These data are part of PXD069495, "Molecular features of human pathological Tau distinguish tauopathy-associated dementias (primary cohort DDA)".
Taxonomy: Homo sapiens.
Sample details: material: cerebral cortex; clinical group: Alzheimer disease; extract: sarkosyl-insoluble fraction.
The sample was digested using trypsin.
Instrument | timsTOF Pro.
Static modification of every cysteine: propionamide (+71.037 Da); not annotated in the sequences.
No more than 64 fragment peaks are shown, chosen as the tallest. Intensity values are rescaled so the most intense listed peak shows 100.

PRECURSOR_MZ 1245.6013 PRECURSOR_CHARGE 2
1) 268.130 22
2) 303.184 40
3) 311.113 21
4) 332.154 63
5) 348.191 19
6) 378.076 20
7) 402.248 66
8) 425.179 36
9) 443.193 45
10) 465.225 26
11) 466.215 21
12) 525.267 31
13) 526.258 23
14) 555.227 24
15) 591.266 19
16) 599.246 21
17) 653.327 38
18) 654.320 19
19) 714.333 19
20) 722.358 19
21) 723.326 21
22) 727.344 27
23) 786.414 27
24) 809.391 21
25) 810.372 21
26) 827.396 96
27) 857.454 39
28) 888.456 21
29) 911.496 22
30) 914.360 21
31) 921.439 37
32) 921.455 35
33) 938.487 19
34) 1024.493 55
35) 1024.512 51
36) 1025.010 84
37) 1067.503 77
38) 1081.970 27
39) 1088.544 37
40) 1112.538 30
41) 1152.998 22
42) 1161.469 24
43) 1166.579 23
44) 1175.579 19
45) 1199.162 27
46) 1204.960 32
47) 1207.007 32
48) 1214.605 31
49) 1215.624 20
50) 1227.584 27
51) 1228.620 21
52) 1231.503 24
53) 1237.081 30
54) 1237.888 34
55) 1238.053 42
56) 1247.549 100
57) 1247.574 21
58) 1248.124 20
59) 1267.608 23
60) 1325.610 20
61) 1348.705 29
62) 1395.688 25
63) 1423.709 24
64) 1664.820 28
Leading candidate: GEQQPISSPWDVVFGTSGSEVQR [very likely, 90%]
Modifications: none
Bonds covered: 8 of 22
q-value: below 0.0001
Protein: NHL repeat-containing protein 2 (NHLRC2, Q8NBF2)
Residues: 330-352
Precursor neutral mass: 2489.188 Da
Residues whose order the peaks leave open: G1-Q3, P5-I6, P9-V12, F14-E20, Q22-R23
Interpreted peaks:
1) 268.130 22 unknown
2) 303.184 40 y2
3) 311.113 21 unknown
4) 332.154 63 unknown
5) 348.191 19 unknown
6) 378.076 20 unknown
7) 402.248 66 y3
8) 425.179 36 b4-H2O
9) 443.193 45 b4
10) 465.225 26 unknown
11) 466.215 21 unknown
12) 525.267 31 unknown
13) 526.258 23 unknown
14) 555.227 24 unknown
15) 591.266 19 unknown
16) 599.246 21 unknown
17) 653.327 38 b6
18) 654.320 19 unknown
19) 714.333 19 unknown
20) 722.358 19 b7-H2O
21) 723.326 21 b7-NH3
22) 727.344 27 unknown
23) 786.414 27 unknown
24) 809.391 21 b8-H2O
25) 810.372 21 b8-NH3
26) 827.396 96 b8
27) 857.454 39 unknown
28) 888.456 21 unknown
29) 911.496 22 unknown
30) 914.360 21 unknown
31) 921.439 37 unknown
32) 921.455 35 unknown
33) 938.487 19 unknown
34) 1024.493 55 unknown
35) 1024.512 51 y19^2
36) 1025.010 84 y19^2 iso1
37) 1067.503 77 y10
38) 1081.970 27 unknown
39) 1088.544 37 y20^2
40) 1112.538 30 unknown
41) 1152.998 22 unknown
42) 1161.469 24 unknown
43) 1166.579 23 y11
44) 1175.579 19 unknown
45) 1199.162 27 unknown
46) 1204.960 32 unknown
47) 1207.007 32 unknown
48) 1214.605 31 unknown
49) 1215.624 20 unknown
50) 1227.584 27 unknown
51) 1228.620 21 unknown
52) 1231.503 24 unknown
53) 1237.081 30 precursor-NH3^2
54) 1237.888 34 unknown
55) 1238.053 42 unknown
56) 1247.549 100 unknown
57) 1247.574 21 unknown
58) 1248.124 20 unknown
59) 1267.608 23 unknown
60) 1325.610 20 unknown
61) 1348.705 29 unknown
62) 1395.688 25 unknown
63) 1423.709 24 b13
64) 1664.820 28 unknown